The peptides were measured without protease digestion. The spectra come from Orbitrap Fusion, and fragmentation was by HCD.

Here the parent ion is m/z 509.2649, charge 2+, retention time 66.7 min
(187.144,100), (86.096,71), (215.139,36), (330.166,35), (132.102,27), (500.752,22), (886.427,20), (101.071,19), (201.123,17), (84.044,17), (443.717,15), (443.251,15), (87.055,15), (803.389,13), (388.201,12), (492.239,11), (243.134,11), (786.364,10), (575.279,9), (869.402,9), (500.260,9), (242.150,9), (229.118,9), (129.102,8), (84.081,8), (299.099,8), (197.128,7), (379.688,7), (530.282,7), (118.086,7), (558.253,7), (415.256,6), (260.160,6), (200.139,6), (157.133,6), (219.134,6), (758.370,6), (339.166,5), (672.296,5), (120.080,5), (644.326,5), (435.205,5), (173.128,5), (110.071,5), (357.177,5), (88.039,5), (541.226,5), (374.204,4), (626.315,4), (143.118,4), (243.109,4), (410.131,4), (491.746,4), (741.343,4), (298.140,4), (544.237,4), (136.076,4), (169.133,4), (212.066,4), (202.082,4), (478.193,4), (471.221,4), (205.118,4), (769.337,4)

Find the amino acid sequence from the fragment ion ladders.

Since the precursor at m/z 509.2649 has charge 2+, its neutral mass is 1016.515 Da.

y series, C-terminal end first, starting from the mass of water plus a proton (19.018):
y1 132.102: +113.084 = L/I
y2 260.160: +128.058 = Q
y3 374.204: +114.044 = N
y5 575.279: +201.075 = a gap consistent with N + S
y7 803.389: +228.110 = a gap consistent with D + L/I, or E + V, or M + P
Final y -> MH+: 214.13 = a gap consistent with L/I + T

b ladder (N-terminus first), start = proton (1.007):
b2 215.139: +214.132 = a gap consistent with L/I + T
b3 330.166: +115.027 = D
b4 443.251: +113.085 = L/I
b5 530.282: +87.031 = S
b6 644.326: +114.044 = N
b7 758.370: +114.044 = N
b8 886.427: +128.057 = Q
Last b ion to MH+ minus water: 113.08 = L/I

The steps fix <gap 214.132>DLSNNQL, where a mass stands for residues that they leave open. L stands for leucine or isoleucine, which have the same mass.

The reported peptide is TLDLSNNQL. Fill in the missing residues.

Gap 214.132 -> TL (214.132)
Peptide mass: 1016.514 Da (calculated).

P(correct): 99%
Fragment ions: imm. Q-NH3 = 84.044 | imm. L/I = 86.096 | imm. N = 87.055 | imm. D = 88.039 | imm. Q = 101.071 | y1+ = 132.102 | int. LS-CO = 173.128 | a2+ = 187.144 | b2-H2O+ = 197.128 | int. LS = 201.123 | int. SN = 202.082 | b2+ = 215.139 | int. LD = 229.118 | y2-H2O+ = 242.150 | int. NQ = 243.109 | y2-NH3+ = 243.134 | y2+ = 260.160 | b3+ = 330.166 | y3-NH3+ = 357.177 | y3+ = 374.204 | a4+ = 415.256 | b4+ = 443.251 | y4-NH3+ = 471.221 | prec-H2O++ = 500.260 | prec-NH3++ = 500.752 | b5+ = 530.282 | y5-NH3+ = 558.253 | y5+ = 575.279 | b6-H2O+ = 626.315 | b6+ = 644.326 | b7-NH3+ = 741.343 | b7+ = 758.370 | y7-NH3+ = 786.364 | y7+ = 803.389 | b8-NH3+ = 869.402 | b8+ = 886.427